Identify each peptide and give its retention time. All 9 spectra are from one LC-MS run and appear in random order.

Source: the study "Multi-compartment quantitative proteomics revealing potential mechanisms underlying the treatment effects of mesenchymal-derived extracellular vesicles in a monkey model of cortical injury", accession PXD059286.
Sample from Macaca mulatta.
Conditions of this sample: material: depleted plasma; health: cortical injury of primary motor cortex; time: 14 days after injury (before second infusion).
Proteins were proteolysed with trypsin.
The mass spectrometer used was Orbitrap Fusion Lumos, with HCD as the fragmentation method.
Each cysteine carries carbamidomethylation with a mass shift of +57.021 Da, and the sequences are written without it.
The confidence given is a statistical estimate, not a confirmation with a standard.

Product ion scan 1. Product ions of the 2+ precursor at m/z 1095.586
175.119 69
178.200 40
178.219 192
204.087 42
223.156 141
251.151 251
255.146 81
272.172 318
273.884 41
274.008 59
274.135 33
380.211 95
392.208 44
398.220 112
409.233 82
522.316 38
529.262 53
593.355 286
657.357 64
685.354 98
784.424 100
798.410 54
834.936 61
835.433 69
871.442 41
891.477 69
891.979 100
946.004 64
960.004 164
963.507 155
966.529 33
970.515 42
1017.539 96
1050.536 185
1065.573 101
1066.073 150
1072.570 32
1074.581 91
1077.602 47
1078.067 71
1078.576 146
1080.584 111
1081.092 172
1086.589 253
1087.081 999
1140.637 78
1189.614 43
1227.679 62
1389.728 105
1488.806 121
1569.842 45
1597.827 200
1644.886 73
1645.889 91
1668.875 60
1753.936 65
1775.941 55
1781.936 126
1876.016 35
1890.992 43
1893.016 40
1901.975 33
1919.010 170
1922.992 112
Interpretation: HLFMGVVSLRSPSGEALHPR
Reliability: almost certain
Close rivals: n/a
Labelled peaks:
175.119 69 y1
178.200 40 unknown
178.219 192 unknown
204.087 42 unknown
223.156 141 a2
251.151 251 b2
255.146 81 y2-NH3
272.172 318 y2
273.884 41 unknown
274.008 59 unknown
274.135 33 unknown
380.211 95 b3-H2O
392.208 44 y3-NH3
398.220 112 b3
409.233 82 y3
522.316 38 y4
529.262 53 b4
593.355 286 y5
657.357 64 a6
685.354 98 b6
784.424 100 b7
798.410 54 unknown
834.936 61 b16²⁺
835.433 69 b16²⁺ 13C
871.442 41 b8
891.477 69 b17²⁺
891.979 100 b17²⁺ 13C
946.004 64 unknown
960.004 164 b18²⁺
963.507 155 y9
966.529 33 b9-H2O
970.515 42 y18²⁺
1017.539 96 unknown
1050.536 185 y10
1065.573 101 unknown
1066.073 150 unknown
1072.570 32 unknown
1074.581 91 unknown
1077.602 47 unknown
1078.067 71 unknown
1078.576 146 unknown
1080.584 111 unknown
1081.092 172 unknown
1086.589 253 precursor-H2O²⁺
1087.081 999 precursor-NH3²⁺
1140.637 78 b10
1189.614 43 y11-NH3
1227.679 62 b11
1389.728 105 y13-NH3
1488.806 121 y14-NH3
1569.842 45 unknown
1597.827 200 b15
1644.886 73 y16-NH3
1645.889 91 y16-NH3 13C
1668.875 60 b16
1753.936 65 unknown
1775.941 55 y17-NH3
1781.936 126 b17
1876.016 35 unknown
1890.992 43 unknown
1893.016 40 unknown
1901.975 33 b18-NH3
1919.010 170 b18
1922.992 112 y18-NH3
Retention time: 72.1 min

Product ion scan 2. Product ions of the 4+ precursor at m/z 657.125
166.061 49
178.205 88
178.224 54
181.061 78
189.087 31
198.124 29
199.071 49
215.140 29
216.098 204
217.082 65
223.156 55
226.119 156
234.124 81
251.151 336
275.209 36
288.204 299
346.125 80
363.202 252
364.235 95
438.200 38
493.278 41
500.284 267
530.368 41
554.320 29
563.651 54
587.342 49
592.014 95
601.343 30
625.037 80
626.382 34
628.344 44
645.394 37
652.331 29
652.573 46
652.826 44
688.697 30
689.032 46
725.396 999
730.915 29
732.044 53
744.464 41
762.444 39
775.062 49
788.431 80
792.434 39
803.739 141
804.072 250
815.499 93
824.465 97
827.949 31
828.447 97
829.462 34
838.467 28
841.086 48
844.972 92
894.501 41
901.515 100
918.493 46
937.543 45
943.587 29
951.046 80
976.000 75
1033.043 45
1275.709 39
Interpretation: LHLEGNKLQELGKDLLVPQPDLR
Reliability: almost certain
Close rivals: n/a
Labelled peaks:
166.061 49 unknown
178.205 88 unknown
178.224 54 unknown
181.061 78 unknown
189.087 31 unknown
198.124 29 internal-PQ-CO
199.071 49 unknown
215.140 29 unknown
216.098 204 unknown
217.082 65 unknown
223.156 55 a2
226.119 156 internal-PQ
234.124 81 unknown
251.151 336 b2
275.209 36 unknown
288.204 299 y2
346.125 80 unknown
363.202 252 y6²⁺
364.235 95 b3
438.200 38 internal-PQPD
493.278 41 b4
500.284 267 y4
530.368 41 unknown
554.320 29 unknown
563.651 54 b15³⁺
587.342 49 unknown
592.014 95 unknown
601.343 30 b16³⁺
625.037 80 unknown
626.382 34 unknown
628.344 44 y5
645.394 37 unknown
652.331 29 unknown
652.573 46 unknown
652.826 44 unknown
688.697 30 unknown
689.032 46 unknown
725.396 999 y6
730.915 29 b13²⁺
732.044 53 unknown
744.464 41 unknown
762.444 39 unknown
775.062 49 unknown
788.431 80 b14²⁺
792.434 39 b7
803.739 141 unknown
804.072 250 unknown
815.499 93 unknown
824.465 97 y7
827.949 31 unknown
828.447 97 unknown
829.462 34 unknown
838.467 28 unknown
841.086 48 unknown
844.972 92 b15²⁺
894.501 41 unknown
901.515 100 b16²⁺
918.493 46 unknown
937.543 45 y8
943.587 29 unknown
951.046 80 b17²⁺
976.000 75 unknown
1033.043 45 unknown
1275.709 39 b11
Retention time: 103.7 min

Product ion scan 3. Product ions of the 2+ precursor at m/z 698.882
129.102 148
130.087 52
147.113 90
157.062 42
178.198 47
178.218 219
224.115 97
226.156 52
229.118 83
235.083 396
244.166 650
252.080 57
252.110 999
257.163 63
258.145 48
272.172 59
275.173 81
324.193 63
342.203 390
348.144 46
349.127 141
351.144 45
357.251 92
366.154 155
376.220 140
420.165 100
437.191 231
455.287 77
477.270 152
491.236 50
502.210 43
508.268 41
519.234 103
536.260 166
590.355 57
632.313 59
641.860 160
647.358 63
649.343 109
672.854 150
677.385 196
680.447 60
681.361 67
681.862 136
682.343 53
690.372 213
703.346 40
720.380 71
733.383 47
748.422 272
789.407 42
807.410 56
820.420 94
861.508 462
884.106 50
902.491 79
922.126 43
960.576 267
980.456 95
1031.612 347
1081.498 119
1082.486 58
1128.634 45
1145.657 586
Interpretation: NHNAVLASLTTQK
Reliability: almost certain
Close rivals: n/a
Labelled peaks:
129.102 148 y1-H2O
130.087 52 y1-NH3
147.113 90 y1
157.062 42 unknown
178.198 47 unknown
178.218 219 unknown
224.115 97 a2
226.156 52 unknown
229.118 83 unknown
235.083 396 b2-NH3
244.166 650 unknown
252.080 57 unknown
252.110 999 b2
257.163 63 y2-H2O
258.145 48 y2-NH3
272.172 59 unknown
275.173 81 y2
324.193 63 unknown
342.203 390 unknown
348.144 46 b3-H2O
349.127 141 b3-NH3
351.144 45 unknown
357.251 92 unknown
366.154 155 b3
376.220 140 y3
420.165 100 b4-NH3
437.191 231 b4
455.287 77 unknown
477.270 152 y4
491.236 50 unknown
502.210 43 unknown
508.268 41 a5
519.234 103 b5-NH3
536.260 166 b5
590.355 57 y5
632.313 59 b6-NH3
641.860 160 y12²⁺
647.358 63 unknown
649.343 109 b6
672.854 150 unknown
677.385 196 y6
680.447 60 unknown
681.361 67 unknown
681.862 136 unknown
682.343 53 unknown
690.372 213 precursor-NH3²⁺
703.346 40 unknown
720.380 71 b7
733.383 47 unknown
748.422 272 y7
789.407 42 b8-H2O
807.410 56 b8
820.420 94 unknown
861.508 462 y8
884.106 50 unknown
902.491 79 b9-H2O
922.126 43 unknown
960.576 267 y9
980.456 95 unknown
1031.612 347 y10
1081.498 119 unknown
1082.486 58 unknown
1128.634 45 y11-NH3
1145.657 586 y11
Retention time: 43.4 min

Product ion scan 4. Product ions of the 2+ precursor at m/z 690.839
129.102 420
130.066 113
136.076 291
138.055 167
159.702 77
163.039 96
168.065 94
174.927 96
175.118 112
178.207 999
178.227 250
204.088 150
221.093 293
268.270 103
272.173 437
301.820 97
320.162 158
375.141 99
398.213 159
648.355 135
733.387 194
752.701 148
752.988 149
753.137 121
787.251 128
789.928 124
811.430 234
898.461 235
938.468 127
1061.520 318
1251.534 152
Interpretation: YGVYSYIHHNK
Reliability: almost certain
Close rivals: n/a
Labelled peaks:
129.102 420 y1-H2O
130.066 113 unknown
136.076 291 immonium Y
138.055 167 unknown
159.702 77 unknown
163.039 96 unknown
168.065 94 unknown
174.927 96 unknown
175.118 112 unknown
178.207 999 unknown
178.227 250 unknown
204.088 150 unknown
221.093 293 b2
268.270 103 unknown
272.173 437 unknown
301.820 97 unknown
320.162 158 b3
375.141 99 unknown
398.213 159 y3
648.355 135 y5
733.387 194 unknown
752.701 148 unknown
752.988 149 unknown
753.137 121 unknown
787.251 128 unknown
789.928 124 unknown
811.430 234 y6
898.461 235 y7
938.468 127 unknown
1061.520 318 y8
1251.534 152 unknown
Retention time: 34.2 min

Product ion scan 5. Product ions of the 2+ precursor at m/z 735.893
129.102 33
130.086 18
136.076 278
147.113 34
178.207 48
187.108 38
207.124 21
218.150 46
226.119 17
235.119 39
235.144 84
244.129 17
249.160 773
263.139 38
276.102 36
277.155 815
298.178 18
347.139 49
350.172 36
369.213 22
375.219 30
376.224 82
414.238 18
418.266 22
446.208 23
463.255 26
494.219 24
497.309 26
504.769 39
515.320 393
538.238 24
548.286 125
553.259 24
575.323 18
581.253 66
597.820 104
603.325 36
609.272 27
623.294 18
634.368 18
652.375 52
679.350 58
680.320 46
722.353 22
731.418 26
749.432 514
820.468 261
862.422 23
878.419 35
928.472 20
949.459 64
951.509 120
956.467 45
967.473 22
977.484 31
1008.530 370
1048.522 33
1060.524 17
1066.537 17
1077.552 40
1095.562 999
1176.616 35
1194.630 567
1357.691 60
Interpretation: IYVSGMAPHPSLAK
Reliability: almost certain
Close rivals: n/a
Labelled peaks:
129.102 33 y1-H2O
130.086 18 y1-NH3
136.076 278 immonium Y
147.113 34 y1
178.207 48 unknown
187.108 38 internal-VS
207.124 21 internal-PH-CO
218.150 46 y2
226.119 17 internal-VSG-H2O
235.119 39 internal-PH
235.144 84 internal-YV-CO
244.129 17 internal-VSG
249.160 773 a2
263.139 38 internal-YV
276.102 36 internal-SGM
277.155 815 b2
298.178 18 internal-PSL
347.139 49 internal-SGMA
350.172 36 internal-YVS
369.213 22 internal-PSLA
375.219 30 y7²⁺
376.224 82 b3
414.238 18 unknown
418.266 22 y4
446.208 23 unknown
463.255 26 b4
494.219 24 unknown
497.309 26 y5-H2O
504.769 39 y10²⁺
515.320 393 y5
538.238 24 unknown
548.286 125 y11²⁺
553.259 24 unknown
575.323 18 unknown
581.253 66 unknown
597.820 104 y12²⁺
603.325 36 internal-PHPSLA
609.272 27 unknown
623.294 18 unknown
634.368 18 y6-H2O
652.375 52 y6
679.350 58 y13²⁺
680.320 46 unknown
722.353 22 b7
731.418 26 y7-H2O
749.432 514 y7
820.468 261 y8
862.422 23 unknown
878.419 35 unknown
928.472 20 a9
949.459 64 unknown
951.509 120 y9
956.467 45 b9
967.473 22 unknown
977.484 31 unknown
1008.530 370 y10
1048.522 33 unknown
1060.524 17 unknown
1066.537 17 unknown
1077.552 40 y11-H2O
1095.562 999 y11
1176.616 35 y12-H2O
1194.630 567 y12
1357.691 60 y13
Retention time: 55.9 min

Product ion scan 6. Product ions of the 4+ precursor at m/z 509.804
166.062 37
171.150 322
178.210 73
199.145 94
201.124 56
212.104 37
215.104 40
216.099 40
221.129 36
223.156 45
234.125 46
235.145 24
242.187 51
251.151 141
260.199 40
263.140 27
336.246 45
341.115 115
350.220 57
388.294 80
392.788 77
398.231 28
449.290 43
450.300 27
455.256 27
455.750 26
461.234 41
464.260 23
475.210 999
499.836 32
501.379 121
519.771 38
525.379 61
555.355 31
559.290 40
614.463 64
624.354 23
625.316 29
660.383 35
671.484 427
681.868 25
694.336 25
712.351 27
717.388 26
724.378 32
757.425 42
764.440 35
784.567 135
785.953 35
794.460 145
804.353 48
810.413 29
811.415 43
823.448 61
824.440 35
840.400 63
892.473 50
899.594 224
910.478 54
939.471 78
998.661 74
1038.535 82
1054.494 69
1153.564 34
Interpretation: VVLHPNYSQVDIGLIKLK
Reliability: almost certain
Close rivals: n/a
Labelled peaks:
166.062 37 unknown
171.150 322 a2
178.210 73 unknown
199.145 94 b2
201.124 56 unknown
212.104 37 internal-PN
215.104 40 internal-VD
216.099 40 internal-SQ
221.129 36 unknown
223.156 45 internal-LH-CO
234.125 46 unknown
235.145 24 unknown
242.187 51 y2-H2O
251.151 141 internal-LH
260.199 40 y2
263.140 27 unknown
336.246 45 y6²⁺
341.115 115 unknown
350.220 57 internal-VLH
388.294 80 y3
392.788 77 y7²⁺
398.231 28 unknown
449.290 43 b4
450.300 27 y8²⁺
455.256 27 unknown
455.750 26 b8²⁺
461.234 41 unknown
464.260 23 unknown
475.210 999 unknown
499.836 32 y9²⁺
501.379 121 y4
519.771 38 b9²⁺
525.379 61 unknown
555.355 31 y10-NH3²⁺
559.290 40 unknown
614.463 64 y5
624.354 23 unknown
625.316 29 unknown
660.383 35 b6
671.484 427 y6
681.868 25 unknown
694.336 25 unknown
712.351 27 unknown
717.388 26 unknown
724.378 32 unknown
757.425 42 unknown
764.440 35 unknown
784.567 135 y7
785.953 35 y14-NH3²⁺
794.460 145 y14²⁺
804.353 48 unknown
810.413 29 unknown
811.415 43 unknown
823.448 61 b7
824.440 35 unknown
840.400 63 unknown
892.473 50 b8-H2O
899.594 224 y8
910.478 54 b8
939.471 78 unknown
998.661 74 y9
1038.535 82 b9
1054.494 69 unknown
1153.564 34 unknown
Retention time: 96.3 min

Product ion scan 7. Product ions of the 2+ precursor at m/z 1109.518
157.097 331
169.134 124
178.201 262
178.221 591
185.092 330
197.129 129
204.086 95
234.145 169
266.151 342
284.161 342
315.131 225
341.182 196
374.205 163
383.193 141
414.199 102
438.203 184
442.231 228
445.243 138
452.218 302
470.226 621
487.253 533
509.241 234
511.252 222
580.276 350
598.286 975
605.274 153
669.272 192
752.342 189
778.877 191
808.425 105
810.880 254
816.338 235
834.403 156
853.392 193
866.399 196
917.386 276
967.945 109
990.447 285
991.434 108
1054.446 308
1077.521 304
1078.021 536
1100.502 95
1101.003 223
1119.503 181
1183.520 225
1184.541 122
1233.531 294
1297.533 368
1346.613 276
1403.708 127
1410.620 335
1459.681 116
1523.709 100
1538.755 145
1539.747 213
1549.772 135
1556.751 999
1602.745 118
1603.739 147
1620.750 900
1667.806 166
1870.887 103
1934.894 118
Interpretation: SPVGEQPILNEHTFCAGM[Oxidation]SK
Reliability: almost certain
Close rivals: n/a
Labelled peaks:
157.097 331 a2
169.134 124 internal-PV-CO
178.201 262 unknown
178.221 591 unknown
185.092 330 b2
197.129 129 internal-PV
204.086 95 unknown
234.145 169 y2
266.151 342 b3-H2O
284.161 342 b3
315.131 225 internal-GEQ
341.182 196 b4
374.205 163 y4-CH4SO
383.193 141 internal-PVGE
414.199 102 internal-VGEQ
438.203 184 y4
442.231 228 a5
445.243 138 y5-CH4SO
452.218 302 b5-H2O
470.226 621 b5
487.253 533 unknown
509.241 234 y5
511.252 222 internal-PVGEQ
580.276 350 b6-H2O
598.286 975 b6
605.274 153 y6-CH4SO
669.272 192 y6
752.342 189 y7-CH4SO
778.877 191 y14-CH4SO²⁺
808.425 105 b8
810.880 254 y14²⁺
816.338 235 y7
834.403 156 unknown
853.392 193 y8-CH4SO
866.399 196 y15-NH3²⁺
917.386 276 y8
967.945 109 y17²⁺
990.447 285 y9-CH4SO
991.434 108 unknown
1054.446 308 y9
1077.521 304 precursor-CH4SO²⁺
1078.021 536 precursor-CH4SO²⁺ 13C
1100.502 95 precursor-H2O²⁺
1101.003 223 precursor-NH3²⁺
1119.503 181 unknown
1183.520 225 unknown
1184.541 122 unknown
1233.531 294 y11-CH4SO
1297.533 368 y11
1346.613 276 y12-CH4SO
1403.708 127 unknown
1410.620 335 y12
1459.681 116 unknown
1523.709 100 y13
1538.755 145 unknown
1539.747 213 unknown
1549.772 135 b14
1556.751 999 y14-CH4SO
1602.745 118 y14-H2O
1603.739 147 y14-NH3
1620.750 900 y14
1667.806 166 unknown
1870.887 103 y17-CH4SO
1934.894 118 y17
Retention time: 63.8 min

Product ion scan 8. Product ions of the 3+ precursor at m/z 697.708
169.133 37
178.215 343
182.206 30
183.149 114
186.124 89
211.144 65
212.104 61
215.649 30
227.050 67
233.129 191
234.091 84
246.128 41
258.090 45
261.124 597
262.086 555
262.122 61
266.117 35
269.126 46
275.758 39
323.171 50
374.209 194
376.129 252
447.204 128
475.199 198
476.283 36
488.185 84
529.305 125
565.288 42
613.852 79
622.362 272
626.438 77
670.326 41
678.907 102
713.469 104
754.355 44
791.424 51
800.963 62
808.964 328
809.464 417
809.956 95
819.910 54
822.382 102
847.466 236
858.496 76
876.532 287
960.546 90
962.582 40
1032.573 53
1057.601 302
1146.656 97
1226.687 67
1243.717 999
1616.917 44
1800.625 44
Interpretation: TCNVPYIPNGVYSPLRIK
Reliability: almost certain
Close rivals: n/a
Labelled peaks:
169.133 37 unknown
178.215 343 unknown
182.206 30 unknown
183.149 114 internal-IP-CO
186.124 89 unknown
211.144 65 internal-IP
212.104 61 internal-PN
215.649 30 unknown
227.050 67 unknown
233.129 191 internal-PY-CO
234.091 84 a2
246.128 41 unknown
258.090 45 unknown
261.124 597 internal-PY
262.086 555 b2
262.122 61 unknown
266.117 35 unknown
269.126 46 internal-PNG
275.758 39 unknown
323.171 50 unknown
374.209 194 internal-PYI
376.129 252 b3
447.204 128 a4
475.199 198 b4
476.283 36 unknown
488.185 84 unknown
529.305 125 unknown
565.288 42 unknown
613.852 79 y11-NH3²⁺
622.362 272 y11²⁺
626.438 77 y5
670.326 41 unknown
678.907 102 y12²⁺
713.469 104 y6
754.355 44 unknown
791.424 51 unknown
800.963 62 unknown
808.964 328 y14²⁺
809.464 417 y14²⁺ 13C
809.956 95 unknown
819.910 54 unknown
822.382 102 unknown
847.466 236 unknown
858.496 76 y15²⁺
876.532 287 y7
960.546 90 unknown
962.582 40 unknown
1032.573 53 unknown
1057.601 302 unknown
1146.656 97 y10
1226.687 67 y11-NH3
1243.717 999 y11
1616.917 44 y14
1800.625 44 unknown
Probable co-eluting peptide: CLKDGTFPLPIGQSVTVTR, 3+, precursor 697.04. Ions: y4 476.283, b7 822.382, y8 847.466, y9 960.546, y10 1057.601
Retention time: 102.3 min

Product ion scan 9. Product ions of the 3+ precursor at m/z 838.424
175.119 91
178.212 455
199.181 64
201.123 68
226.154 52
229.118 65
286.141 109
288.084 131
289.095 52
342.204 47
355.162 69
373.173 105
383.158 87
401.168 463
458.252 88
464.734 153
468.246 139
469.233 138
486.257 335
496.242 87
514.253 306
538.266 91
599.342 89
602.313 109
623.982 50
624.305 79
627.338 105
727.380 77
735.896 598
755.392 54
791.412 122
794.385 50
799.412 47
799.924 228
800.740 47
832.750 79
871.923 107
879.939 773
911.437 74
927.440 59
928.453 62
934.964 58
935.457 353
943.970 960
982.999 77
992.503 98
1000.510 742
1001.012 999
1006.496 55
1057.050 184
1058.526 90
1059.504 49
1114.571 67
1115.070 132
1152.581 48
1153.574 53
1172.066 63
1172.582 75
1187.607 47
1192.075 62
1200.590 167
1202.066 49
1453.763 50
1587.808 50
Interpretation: LGDDLLQCQPAVKFPCGRPWR
Reliability: almost certain
Close rivals: n/a
Labelled peaks:
175.119 91 y1
178.212 455 unknown
199.181 64 unknown
201.123 68 internal-DL-CO
226.154 52 unknown
229.118 65 internal-DL
286.141 109 b3
288.084 131 internal-GDD
289.095 52 internal-QC
342.204 47 internal-DLL
355.162 69 unknown
373.173 105 a4
383.158 87 b4-H2O
401.168 463 b4
458.252 88 y3
464.734 153 y7²⁺
468.246 139 unknown
469.233 138 unknown
486.257 335 a5
496.242 87 b5-H2O
514.253 306 b5
538.266 91 y8²⁺
599.342 89 a6
602.313 109 y9²⁺
623.982 50 unknown
624.305 79 unknown
627.338 105 b6
727.380 77 y12-NH3²⁺
735.896 598 y12²⁺
755.392 54 b7
791.412 122 y13-NH3²⁺
794.385 50 unknown
799.412 47 unknown
799.924 228 y13²⁺
800.740 47 unknown
832.750 79 precursor-NH3³⁺
871.923 107 unknown
879.939 773 y14²⁺
911.437 74 y7-NH3
927.440 59 unknown
928.453 62 y7
934.964 58 unknown
935.457 353 y15-NH3²⁺
943.970 960 y15²⁺
982.999 77 unknown
992.503 98 unknown
1000.510 742 y16²⁺
1001.012 999 y16²⁺ 13C
1006.496 55 unknown
1057.050 184 y17²⁺
1058.526 90 unknown
1059.504 49 unknown
1114.571 67 y18²⁺
1115.070 132 y18²⁺ 13C
1152.581 48 unknown
1153.574 53 unknown
1172.066 63 unknown
1172.582 75 unknown
1187.607 47 unknown
1192.075 62 y20-NH3²⁺
1200.590 167 y20²⁺
1202.066 49 unknown
1453.763 50 y12-NH3
1587.808 50 unknown
Retention time: 94.1 min